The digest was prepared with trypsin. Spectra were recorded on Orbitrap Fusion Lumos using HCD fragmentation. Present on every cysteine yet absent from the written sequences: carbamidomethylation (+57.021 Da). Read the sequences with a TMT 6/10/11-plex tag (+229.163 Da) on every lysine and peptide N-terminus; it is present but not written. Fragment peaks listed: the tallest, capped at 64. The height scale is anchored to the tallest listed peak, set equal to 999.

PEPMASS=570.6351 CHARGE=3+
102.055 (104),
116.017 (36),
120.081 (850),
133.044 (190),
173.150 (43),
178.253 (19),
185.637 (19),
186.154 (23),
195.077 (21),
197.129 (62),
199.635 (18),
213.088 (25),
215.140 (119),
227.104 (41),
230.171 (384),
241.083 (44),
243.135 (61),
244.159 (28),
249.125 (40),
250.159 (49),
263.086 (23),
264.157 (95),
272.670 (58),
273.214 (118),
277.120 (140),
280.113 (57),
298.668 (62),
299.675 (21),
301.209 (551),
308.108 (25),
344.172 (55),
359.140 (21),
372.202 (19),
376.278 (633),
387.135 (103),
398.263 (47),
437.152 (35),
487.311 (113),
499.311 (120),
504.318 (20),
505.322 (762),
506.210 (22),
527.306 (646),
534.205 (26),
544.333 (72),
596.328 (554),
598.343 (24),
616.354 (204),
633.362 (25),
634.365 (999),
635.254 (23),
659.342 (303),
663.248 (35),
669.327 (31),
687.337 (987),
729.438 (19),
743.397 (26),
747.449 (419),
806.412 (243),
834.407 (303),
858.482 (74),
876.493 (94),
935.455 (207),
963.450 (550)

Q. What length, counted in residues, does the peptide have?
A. Length: 10 residues.

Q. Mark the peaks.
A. 634.37 y3; 687.34 b4; 120.08 F immonium; 505.32 y2; 527.31 b3; 376.28 y1; 301.21 b1; 963.45 b6; 747.45 y4; 230.17 cleaved tag; 659.34 a4; 834.41 b5; 806.41 a5; 935.46 a6; 616.35 y3-H2O; 133.04 C(cam) immonium; 277.12 int(FE); 499.31 a3; 215.14 int(EI-CO); 273.21 a1; 487.31 y2-H2O; 102.06 E immonium; 387.14 int(PEC); 876.49 y5; 858.48 y5-H2O; 243.14 int(EI); 280.11 int(CF-CO); 398.26 b2; 227.10 int(PE); 249.13 int(FE-CO); 663.25 int(PECFE); 437.15 int(ECF); 669.33 b4-H2O; 244.16 y2-H2O^2; 534.21 int(PECF); 308.11 int(CF); 729.44 y4-H2O

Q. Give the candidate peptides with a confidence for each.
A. APECFEIEEK
Assignment confidence: 0.99
Other possibilities: none close

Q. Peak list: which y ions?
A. y1, y2, y3, y4 and y5.

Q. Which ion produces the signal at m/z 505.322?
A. The peak at m/z 505.322 comes from y2, that is, the last 2 residues (EK), charge 1+.

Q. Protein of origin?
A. Malate dehydrogenase (Oxaloacetate-decarboxylating) (NADP(+)) (Dhaf_3085, B8G047), residues 141 to 150 (other genes whose proteins hold it: 1).

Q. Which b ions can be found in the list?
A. b1, b2, b3, b4, b5 and b6.